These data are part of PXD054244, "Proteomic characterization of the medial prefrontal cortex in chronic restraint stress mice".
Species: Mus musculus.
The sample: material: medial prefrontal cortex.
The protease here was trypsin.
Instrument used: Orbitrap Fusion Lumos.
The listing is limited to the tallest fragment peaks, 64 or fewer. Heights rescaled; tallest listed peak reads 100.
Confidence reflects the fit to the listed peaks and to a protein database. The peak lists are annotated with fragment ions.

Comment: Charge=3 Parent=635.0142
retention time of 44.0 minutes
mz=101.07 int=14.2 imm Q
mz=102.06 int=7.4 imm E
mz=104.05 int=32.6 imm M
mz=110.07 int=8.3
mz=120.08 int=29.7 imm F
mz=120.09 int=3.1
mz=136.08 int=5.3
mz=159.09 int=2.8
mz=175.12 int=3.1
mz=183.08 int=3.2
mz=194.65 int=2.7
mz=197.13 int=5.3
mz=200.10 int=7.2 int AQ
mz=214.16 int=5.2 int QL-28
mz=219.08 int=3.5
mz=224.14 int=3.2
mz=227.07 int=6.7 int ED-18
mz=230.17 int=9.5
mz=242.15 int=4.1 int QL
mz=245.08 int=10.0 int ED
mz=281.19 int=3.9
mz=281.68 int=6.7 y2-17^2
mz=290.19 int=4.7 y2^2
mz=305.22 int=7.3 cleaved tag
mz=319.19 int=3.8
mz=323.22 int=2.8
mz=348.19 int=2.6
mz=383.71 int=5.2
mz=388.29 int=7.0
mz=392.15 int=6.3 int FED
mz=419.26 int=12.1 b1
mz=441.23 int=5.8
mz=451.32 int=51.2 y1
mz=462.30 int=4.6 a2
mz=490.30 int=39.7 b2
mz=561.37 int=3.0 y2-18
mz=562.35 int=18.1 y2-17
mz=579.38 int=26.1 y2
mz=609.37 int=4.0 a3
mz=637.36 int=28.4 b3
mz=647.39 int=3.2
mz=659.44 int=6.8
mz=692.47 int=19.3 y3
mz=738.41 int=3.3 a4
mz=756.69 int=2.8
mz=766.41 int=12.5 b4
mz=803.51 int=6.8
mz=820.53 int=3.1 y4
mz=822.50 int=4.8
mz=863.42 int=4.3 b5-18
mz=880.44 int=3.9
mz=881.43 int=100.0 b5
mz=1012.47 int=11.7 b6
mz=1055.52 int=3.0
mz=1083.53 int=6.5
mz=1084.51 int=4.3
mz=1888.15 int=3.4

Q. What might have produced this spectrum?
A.
- [TMTpro]-NAFEDMAQLQK[TMTpro] (confidence 99%)

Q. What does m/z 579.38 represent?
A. m/z 579.38, ion y2, the last 2 residues (QK), charge 1+.

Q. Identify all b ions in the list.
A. b1, b2, b3, b4, b5 and b6.

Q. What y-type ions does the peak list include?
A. y1, y2, y3 and y4.

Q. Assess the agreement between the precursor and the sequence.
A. The m/z should be 635.0128 in theory, so the error is +2.2 ppm.